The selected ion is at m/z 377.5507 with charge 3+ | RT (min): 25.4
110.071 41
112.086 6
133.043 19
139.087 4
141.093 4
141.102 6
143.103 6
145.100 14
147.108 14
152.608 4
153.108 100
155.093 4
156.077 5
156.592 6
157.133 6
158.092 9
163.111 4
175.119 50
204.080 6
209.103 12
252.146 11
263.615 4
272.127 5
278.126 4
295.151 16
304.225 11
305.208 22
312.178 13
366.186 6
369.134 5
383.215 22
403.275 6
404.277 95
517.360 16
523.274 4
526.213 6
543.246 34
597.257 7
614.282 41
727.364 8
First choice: [+304.2054]-VLAC[+57.0215]AHR [secure]
Modified residues: an iTRAQ 8-plex tag on the N-terminus and carbamidomethylation on C4
Elemental formula: C41[13C]7H83N16[15N]O12S
Theoretical neutral mass: 1129.6333 Da
Precursor error: -2.7 ppm
Explained intensity: 64%
Precursor neutral mass: 1129.630 Da
Peak assignments:
110.071 41 Imm-H
112.086 6 Imm-R-NH3
133.043 19 Imm-C(cam)
139.087 4 ?
141.093 4 ?
141.102 6 ?
143.103 6 ?
145.100 14 ?
147.108 14 ?
152.608 4 ?
153.108 100 ?
155.093 4 ?
156.077 5 ?
156.592 6 y2++
157.133 6 ?
158.092 9 y1-NH3+
163.111 4 ?
175.119 50 y1+
204.080 6 ?
209.103 12 int. AH
252.146 11 ?
263.615 4 y4-NH3++
272.127 5 y4++
278.126 4 ?
295.151 16 y2-NH3+
304.225 11 ?
305.208 22 ?
312.178 13 y2+
366.186 6 y3-NH3+
369.134 5 int. C[+57.0215]AH
383.215 22 y3+
403.275 6 ?
404.277 95 b1+
517.360 16 b2+
523.274 4 ?
526.213 6 y4-NH3+
543.246 34 y4+
597.257 7 y5-NH3+
614.282 41 y5+
727.364 8 y6+

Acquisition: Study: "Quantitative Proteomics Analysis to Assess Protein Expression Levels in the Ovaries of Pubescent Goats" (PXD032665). The biological source of the sample is Capra hircus. Protease used: trypsin. The measurements were made on Q Exactive HF.